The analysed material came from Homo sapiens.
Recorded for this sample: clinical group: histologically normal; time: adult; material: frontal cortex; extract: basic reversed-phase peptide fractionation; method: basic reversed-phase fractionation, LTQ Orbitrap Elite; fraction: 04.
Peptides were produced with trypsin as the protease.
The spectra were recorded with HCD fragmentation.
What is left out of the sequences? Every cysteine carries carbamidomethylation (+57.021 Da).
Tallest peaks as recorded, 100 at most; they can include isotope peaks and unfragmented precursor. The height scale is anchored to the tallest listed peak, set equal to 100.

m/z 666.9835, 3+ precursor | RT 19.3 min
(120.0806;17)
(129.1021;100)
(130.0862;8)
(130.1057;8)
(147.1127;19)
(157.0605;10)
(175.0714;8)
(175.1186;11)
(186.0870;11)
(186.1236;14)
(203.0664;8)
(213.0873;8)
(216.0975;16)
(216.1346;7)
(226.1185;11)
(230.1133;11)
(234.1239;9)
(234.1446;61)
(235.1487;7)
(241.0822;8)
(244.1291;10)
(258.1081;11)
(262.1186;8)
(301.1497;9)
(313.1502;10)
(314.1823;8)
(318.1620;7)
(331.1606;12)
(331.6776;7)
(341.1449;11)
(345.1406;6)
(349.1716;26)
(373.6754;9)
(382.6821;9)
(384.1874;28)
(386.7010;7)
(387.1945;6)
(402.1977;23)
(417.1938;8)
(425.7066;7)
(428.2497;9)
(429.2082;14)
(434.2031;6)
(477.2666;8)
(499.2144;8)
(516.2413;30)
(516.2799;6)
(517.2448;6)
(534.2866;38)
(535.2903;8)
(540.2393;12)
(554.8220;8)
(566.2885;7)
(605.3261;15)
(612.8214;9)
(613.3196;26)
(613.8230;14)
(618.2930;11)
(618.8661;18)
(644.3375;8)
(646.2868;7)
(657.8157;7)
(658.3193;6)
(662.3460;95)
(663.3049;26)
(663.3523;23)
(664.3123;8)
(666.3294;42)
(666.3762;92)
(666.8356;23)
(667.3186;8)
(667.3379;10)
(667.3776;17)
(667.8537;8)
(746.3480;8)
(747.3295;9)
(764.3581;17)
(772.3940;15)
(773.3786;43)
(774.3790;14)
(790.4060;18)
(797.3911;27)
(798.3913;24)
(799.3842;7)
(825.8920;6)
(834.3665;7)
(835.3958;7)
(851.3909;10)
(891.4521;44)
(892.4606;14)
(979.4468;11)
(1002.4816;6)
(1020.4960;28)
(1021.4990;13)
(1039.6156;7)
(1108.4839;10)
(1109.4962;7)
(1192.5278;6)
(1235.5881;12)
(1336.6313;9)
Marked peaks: 147.1127 is y1 +K, 234.1446 is y2 +S, 349.1716 is y3 +N(+0.98), 477.2666 is y4 +K, 534.2866 is y5 +G, 605.3261 is y6 +A, 662.3460 is y7 +G, 331.6776 is y7++, 790.4060 is y8 +Q, 891.4521 is y9 +T, 1020.4960 is y10 +E, 1235.5881 is y12 +SQ, 618.2930 is y12++, 1336.6313 is y13 +T, 203.0664 is b2 +SD, 331.1606 is b3 +K, 402.1977 is b4 +A, 516.2413 is b5 +N, 663.3049 is b6 +F, 764.3581 is b7 +T, 382.6821 is b7++, 851.3909 is b8 +S, 979.4468 is b9 +Q, 1108.4839 is b10 +E, 825.8920 is b16++, 129.1021 is y1-H2O, 130.0862 is y1-NH3, 216.1346 is y2-H2O, 516.2799 is y5-H2O, 644.3375 is y7-H2O, 772.3940 is y8-H2O, 773.3786 is y8-NH3, 386.7010 is y8-H2O++, 387.1945 is y8-NH3++, 1002.4816 is y10-H2O, 313.1502 is b3-H2O, 384.1874 is b4-H2O, 499.2144 is b5-NH3, 646.2868 is b6-NH3, 746.3480 is b7-H2O, 747.3295 is b7-NH3, 373.6754 is b7-H2O++, 834.3665 is b8-NH3, 417.1938 is b8-H2O++, 175.0714 is a2, 186.0870 is internal AN, 186.1236 is internal GK, 216.0975 is internal SQ, 230.1133 is internal TQ, 234.1239 is internal NF-CO, 244.1291 is internal DK, 258.1081 is internal QE, 262.1186 is internal NF, 301.1497 is internal GKN(+0.98), 314.1823 is internal KAN, 345.1406 is internal SQE, 429.2082 is internal DKAN, 434.2031 is internal ANFT, 120.0806 is immonium F, 130.1057 is y1-H2O isotope, 235.1487 is y2 isotope, 517.2448 is b5 isotope, 535.2903 is y5 isotope, 663.3523 is y7 isotope, 664.3123 is b6 isotope, 774.3790 is y8-NH3 isotope, 892.4606 is y9 isotope, 1021.4990 is y10 isotope, 1109.4962 is b10 isotope
Potential peptides:
- SDKANFTSQETQGAGKN(+0.98)SK [firm, 99%]
Theoretical neutral mass: 1997.9290 Da | Matched intensity: 71% | Protein: Breast carcinoma-amplified sequence 1 (BCAS1, O75363) | Position in protein: 323-341 | Organism: Homo sapiens | Neutral mass: 1997.929 Da